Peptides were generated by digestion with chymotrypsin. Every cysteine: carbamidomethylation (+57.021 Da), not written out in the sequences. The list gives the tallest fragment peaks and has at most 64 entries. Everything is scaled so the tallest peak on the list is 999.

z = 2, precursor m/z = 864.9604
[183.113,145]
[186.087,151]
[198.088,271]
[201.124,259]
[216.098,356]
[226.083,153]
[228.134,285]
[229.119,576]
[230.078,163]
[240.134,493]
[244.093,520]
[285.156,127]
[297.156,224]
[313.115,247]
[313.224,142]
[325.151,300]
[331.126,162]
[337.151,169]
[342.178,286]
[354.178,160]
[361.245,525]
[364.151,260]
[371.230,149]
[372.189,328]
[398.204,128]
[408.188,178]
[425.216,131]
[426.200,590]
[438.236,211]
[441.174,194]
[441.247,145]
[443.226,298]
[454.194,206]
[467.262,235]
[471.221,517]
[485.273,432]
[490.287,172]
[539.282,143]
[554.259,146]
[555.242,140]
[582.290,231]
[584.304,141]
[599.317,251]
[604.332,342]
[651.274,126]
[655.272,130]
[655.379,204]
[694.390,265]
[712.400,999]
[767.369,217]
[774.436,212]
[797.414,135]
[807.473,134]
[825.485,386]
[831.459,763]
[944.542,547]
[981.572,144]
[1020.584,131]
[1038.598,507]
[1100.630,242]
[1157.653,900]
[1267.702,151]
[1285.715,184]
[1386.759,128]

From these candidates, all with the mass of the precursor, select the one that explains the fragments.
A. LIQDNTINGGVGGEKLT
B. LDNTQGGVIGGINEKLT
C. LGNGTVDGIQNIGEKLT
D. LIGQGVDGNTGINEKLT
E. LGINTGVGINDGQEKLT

Best fit: B
How many b and y ions match? 4 for A, 11 for B, 6 for C, 4 for D and 5 for E.

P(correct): 99%
Peak labels: y3 361.25, y4 490.29, y5 604.33, y7 774.44, y8 831.46, y9 944.54, y11 1100.63, y12 1157.65, y13 1285.72, y14 1386.76, b2 229.12, y13-H2O 1267.70, b3-H2O 325.15, b4-H2O 426.20, b5-H2O 554.26, b5-NH3 555.24, b8-H2O 767.37, a2 201.12, int(IGG) 228.13, int(GIN) 285.16, int(DNT-H2O) 313.12, int(DNT) 331.13, int(QGGV) 342.18, int(NEK-H2O) 354.18, int(EKL) 371.23, int(NEK) 372.19, int(INEK) 485.27